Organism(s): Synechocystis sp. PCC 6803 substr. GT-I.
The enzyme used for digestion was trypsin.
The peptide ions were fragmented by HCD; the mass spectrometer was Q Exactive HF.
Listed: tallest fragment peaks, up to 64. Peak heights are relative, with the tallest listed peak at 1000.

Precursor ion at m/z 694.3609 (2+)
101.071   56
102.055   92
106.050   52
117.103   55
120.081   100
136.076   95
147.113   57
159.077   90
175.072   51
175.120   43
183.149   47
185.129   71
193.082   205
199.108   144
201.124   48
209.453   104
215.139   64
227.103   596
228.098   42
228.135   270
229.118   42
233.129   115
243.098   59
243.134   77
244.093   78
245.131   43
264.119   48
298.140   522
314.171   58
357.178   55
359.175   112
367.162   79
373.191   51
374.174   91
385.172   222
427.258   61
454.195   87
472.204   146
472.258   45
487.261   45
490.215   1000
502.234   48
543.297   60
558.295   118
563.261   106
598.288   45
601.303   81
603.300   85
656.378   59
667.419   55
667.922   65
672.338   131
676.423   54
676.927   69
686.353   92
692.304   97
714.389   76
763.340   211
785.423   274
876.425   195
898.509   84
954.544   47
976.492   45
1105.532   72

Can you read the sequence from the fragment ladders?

At charge 2+, a precursor m/z of 694.3609 gives a neutral mass of 1386.707 Da.

y-ion series, C-terminus onward, starting at 19.018 (water plus a proton):
y1 106.050: +87.032 = S
y2 193.082: +87.032 = S
y3 264.119: +71.037 = A
y5 490.215: +226.096 = a gap that may be E + P (this step gives no order)
y6 603.300: +113.085 = L/I
MH+ exceeds the last y ion by 784.41, corresponding to an unresolved gap

b series | from N-terminus | start H+ (1.007):
b2 228.135: +227.128 = a gap that may be A + R, or L/I + N, or Q + V (this step gives no order)
b3 359.175: +131.040 = M
b4 472.258: +113.083 = L/I
b5 601.303: +129.045 = E
b6 714.389: +113.086 = L/I
b7 785.423: +71.034 = A
b8 898.509: +113.086 = L/I

That gives <227.128>MLELAL<226.096>ASS; these steps do not settle the rest. Any L could be I.

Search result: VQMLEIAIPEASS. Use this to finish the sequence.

VQ accounts for the 227.128 gap (calc. 227.127).
PE accounts for the 226.096 gap (calc. 226.095).
Its calculated mass is 1386.706 Da, and the precursor gives 1386.707.

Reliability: 0.99
Fragment matches: y5 (490.215), internal PEA (298.140), b7 (785.423), b2 (228.135), internal PEAS (385.172), y2 (193.082), y5-H2O (472.204), b3 (359.175), imm(E) (102.055), internal MLE (374.174), y6 (603.300), b8 (898.509), b5 (601.303), b6 (714.389), internal LEIA (427.258), internal EIA (314.171), imm(Q) (101.071), y1 (106.050), internal QML (373.191), y2-H2O (175.072), internal QMLE (502.234), y3 (264.119), internal MLEI (487.261), b4 (472.258)